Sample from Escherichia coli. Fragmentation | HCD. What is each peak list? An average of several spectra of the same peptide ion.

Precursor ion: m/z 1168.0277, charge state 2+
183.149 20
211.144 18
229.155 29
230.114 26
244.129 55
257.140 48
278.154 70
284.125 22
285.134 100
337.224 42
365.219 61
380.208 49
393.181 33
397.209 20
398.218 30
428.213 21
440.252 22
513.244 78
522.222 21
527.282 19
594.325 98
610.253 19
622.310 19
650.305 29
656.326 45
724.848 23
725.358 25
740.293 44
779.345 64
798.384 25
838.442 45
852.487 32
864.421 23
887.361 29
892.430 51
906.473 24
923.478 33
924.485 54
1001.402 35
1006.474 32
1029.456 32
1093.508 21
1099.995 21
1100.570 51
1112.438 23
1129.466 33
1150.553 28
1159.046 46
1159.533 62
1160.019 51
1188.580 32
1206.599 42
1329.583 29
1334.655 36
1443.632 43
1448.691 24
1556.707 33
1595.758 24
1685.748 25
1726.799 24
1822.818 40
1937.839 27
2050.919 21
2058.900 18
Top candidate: HFIDHEINSIQNFMSEDMK 0.99
Stretches of unproven order: H1-F2, M18-K19
Ion assignments: 278.154 y2+, 393.181 y3+, 522.222 y4+, 740.293 y6+, 887.361 y7+, 1001.402 y8+, 1129.466 y9+, 1329.583 y11+, 1443.632 y12+, 1556.707 y13+, 1685.748 y14+, 1822.818 y15+, 1937.839 y16+, 2050.919 y17+, 285.134 b2+, 398.218 b3+, 513.244 b4+, 650.305 b5+, 779.345 b6+, 892.430 b7+, 1006.474 b8+, 1093.508 b9+, 1206.599 b10+, 1334.655 b11+, 1448.691 b12+, 724.848 b12++, 1595.758 b13+, 798.384 b13++, 1726.799 b14+, 1029.456 b17++, 1112.438 y9-NH3+, 380.208 b3-H2O+, 1188.580 b10-H2O+, 257.140 a2+, 622.310 a5+, 725.358 b12++ 13C